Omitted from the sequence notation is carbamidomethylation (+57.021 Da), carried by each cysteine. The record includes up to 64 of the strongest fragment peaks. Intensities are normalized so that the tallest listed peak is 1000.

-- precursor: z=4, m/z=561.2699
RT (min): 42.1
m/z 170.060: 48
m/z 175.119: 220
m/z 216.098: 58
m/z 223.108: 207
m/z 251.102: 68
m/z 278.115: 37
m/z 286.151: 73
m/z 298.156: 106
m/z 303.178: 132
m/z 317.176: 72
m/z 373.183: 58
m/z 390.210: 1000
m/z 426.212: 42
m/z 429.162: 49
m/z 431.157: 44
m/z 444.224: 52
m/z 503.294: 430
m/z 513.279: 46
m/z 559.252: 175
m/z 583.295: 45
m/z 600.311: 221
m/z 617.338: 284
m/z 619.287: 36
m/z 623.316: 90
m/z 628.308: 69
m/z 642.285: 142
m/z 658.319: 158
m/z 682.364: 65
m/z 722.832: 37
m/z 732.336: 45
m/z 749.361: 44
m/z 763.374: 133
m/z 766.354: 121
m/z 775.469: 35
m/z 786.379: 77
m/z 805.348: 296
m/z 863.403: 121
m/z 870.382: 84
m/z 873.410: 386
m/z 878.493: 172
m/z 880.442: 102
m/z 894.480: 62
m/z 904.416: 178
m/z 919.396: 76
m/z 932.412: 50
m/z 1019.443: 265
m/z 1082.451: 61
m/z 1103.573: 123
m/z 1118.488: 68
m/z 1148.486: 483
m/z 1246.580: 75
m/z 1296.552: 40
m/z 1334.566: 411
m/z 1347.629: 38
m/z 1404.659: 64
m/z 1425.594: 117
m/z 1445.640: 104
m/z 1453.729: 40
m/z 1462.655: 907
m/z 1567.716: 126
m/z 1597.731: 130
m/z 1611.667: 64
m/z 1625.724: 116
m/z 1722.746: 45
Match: KWEDVYGRPDTDYNISQR - secure
Mods: none
Elemental formula: C98H144N28O33
Bond coverage: 11 of 17
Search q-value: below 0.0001
Neutral mass: 2241.050 Da
Order not shown by the fragments: K1-E3, Y6-D10
Ion assignments: 175.119 -> y1; 303.178 -> y2; 390.210 -> y3; 503.294 -> y4; 617.338 -> y5; 444.224 -> b3; 559.252 -> b4; 658.319 -> b5; 1246.580 -> b10; 1347.629 -> b11; 1462.655 -> b12; 1625.724 -> b13; 870.382 -> b14²⁺; 286.151 -> y2-NH3; 373.183 -> y3-NH3; 600.311 -> y5-NH3; 763.374 -> y6-NH3; 1404.659 -> y12-NH3; 1567.716 -> y13-NH3; 298.156 -> b2-NH3; 426.212 -> b3-H2O; 1445.640 -> b12-NH3; 722.832 -> b12-H2O²⁺; 1722.746 -> b14-NH3; 1597.731 -> a13; 216.098 -> internal-SQ; 278.115 -> internal-YN; 429.162 -> internal-PDTD; 431.157 -> internal-WED

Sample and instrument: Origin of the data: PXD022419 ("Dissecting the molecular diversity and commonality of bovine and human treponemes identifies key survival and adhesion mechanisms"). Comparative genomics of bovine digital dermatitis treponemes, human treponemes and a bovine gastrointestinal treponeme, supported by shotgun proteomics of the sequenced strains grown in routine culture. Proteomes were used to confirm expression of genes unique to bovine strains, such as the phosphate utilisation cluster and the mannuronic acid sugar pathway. Recorded for this sample: organism: Treponema phagedenis; material: cell pellet. Digest: trypsin. The mass spectrometer used for acquisition was Q Exactive.